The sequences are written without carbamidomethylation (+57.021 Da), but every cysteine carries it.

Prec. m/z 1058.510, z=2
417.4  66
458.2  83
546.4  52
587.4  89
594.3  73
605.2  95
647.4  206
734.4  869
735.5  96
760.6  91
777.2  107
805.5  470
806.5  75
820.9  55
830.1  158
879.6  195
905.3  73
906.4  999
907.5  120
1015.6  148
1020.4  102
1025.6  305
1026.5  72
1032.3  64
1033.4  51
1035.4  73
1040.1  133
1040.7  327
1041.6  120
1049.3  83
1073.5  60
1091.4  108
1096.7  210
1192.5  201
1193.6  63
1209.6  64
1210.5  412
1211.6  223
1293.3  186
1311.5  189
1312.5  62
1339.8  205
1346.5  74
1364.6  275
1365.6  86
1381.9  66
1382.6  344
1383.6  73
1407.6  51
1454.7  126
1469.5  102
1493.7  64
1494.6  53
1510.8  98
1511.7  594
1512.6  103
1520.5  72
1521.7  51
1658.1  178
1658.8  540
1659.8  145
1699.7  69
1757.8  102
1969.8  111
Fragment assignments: 1025.6 -> y10, 1096.7 -> y11 +A, 1339.8 -> y13 +QD, 1454.7 -> y14 +D, 1511.7 -> y15 +G, 1658.8 -> y16 +F, 830.1 -> y16 2+, 1757.8 -> y17 +V, 879.6 -> y17 2+, 458.2 -> b5, 605.2 -> b6 +F, 905.3 -> b9 +GDQ, 1020.4 -> b10 +D, 1091.4 -> b11 +A, 1493.7 -> y15-H2O, 820.9 -> y16-H2O 2+, 587.4 -> b6-H2O, 1073.5 -> b11-H2O, 1049.3 -> precursor-H2O 2+, 1026.5 -> y10 13C, 1494.6 -> y15-H2O 13C, 1512.6 -> y15 13C, 1659.8 -> y16 13C
Likeliest peptide: GSDVVFGDQDALTASTENGVK(+6) [strong]
Formula: C82[13C]6H140N24O36
Share of listed intensity explained: 33%
Cleavages seen: 8 of 20
Protein match: Nucleolar GTP-binding protein 1 (NOG1, Q02892)
Position in protein: 562-582
Organism: Saccharomyces cerevisiae
Measured neutral mass: 2115.005 Da
Stretches of unproven order: G1-V4, L12-K21

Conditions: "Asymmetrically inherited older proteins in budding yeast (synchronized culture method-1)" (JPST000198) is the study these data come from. Species of origin: Saccharomyces cerevisiae. The study looks for older proteins that are asymmetrically kept by budding yeast mother cells during division. Cells were synchronized in G1 with alpha-factor mating pheromone, then grown through one cycle while newly made proteins were labelled with a stable isotope amino acid. Mother and daughter cells were then separated and analysed in three datasets, each split into fractions. Sample details: material: daughter cells; treatment: alpha-factor synchronization; time: one cell cycle after G1 release; fraction: fraction 1. Digested with trypsin. The data come from LTQ Orbitrap. Low-resolution MS/MS; allow 0.5 m/z on fragment masses.